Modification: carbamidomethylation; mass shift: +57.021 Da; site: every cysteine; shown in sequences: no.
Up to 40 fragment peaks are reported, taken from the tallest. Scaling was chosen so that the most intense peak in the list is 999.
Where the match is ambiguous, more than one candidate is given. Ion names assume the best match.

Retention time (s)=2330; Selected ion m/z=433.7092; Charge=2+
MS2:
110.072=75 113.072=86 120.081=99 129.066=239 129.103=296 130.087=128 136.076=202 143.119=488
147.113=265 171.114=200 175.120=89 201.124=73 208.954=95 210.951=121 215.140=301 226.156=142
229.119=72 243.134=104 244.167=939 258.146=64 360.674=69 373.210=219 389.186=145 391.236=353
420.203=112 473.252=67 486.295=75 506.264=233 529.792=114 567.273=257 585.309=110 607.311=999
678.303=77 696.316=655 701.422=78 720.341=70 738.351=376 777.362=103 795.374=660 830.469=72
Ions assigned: 147.11 y1 +K, 244.17 y2 +P, 391.24 y3 +F, 506.26 y4 +D, 607.31 y5 +T, 738.35 y6 +M, 795.37 y7 +G, 129.07 b2 +AG, 129.10 y1-H2O, 130.09 y1-NH3, 226.16 y2-H2O, 720.34 y6-H2O, 360.67 y6-H2O(2+), 777.36 y7-H2O, 389.19 y7-H2O(2+), 120.08 F immonium
Sequence: AGMTDFPK
Estimated confidence: confident
Chemical formula: C38H59N9O12S
Calculated monoisotopic mass: 865.4004 Da
Error: +4.0 ppm
Backbone bonds with an ion: 7 of 7
Protein: Probable methyltransferase-like protein 25 (METTL25, Q8N6Q8)
Species: Homo sapiens

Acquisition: This sample is of Homo sapiens origin. Ions fragmented via HCD.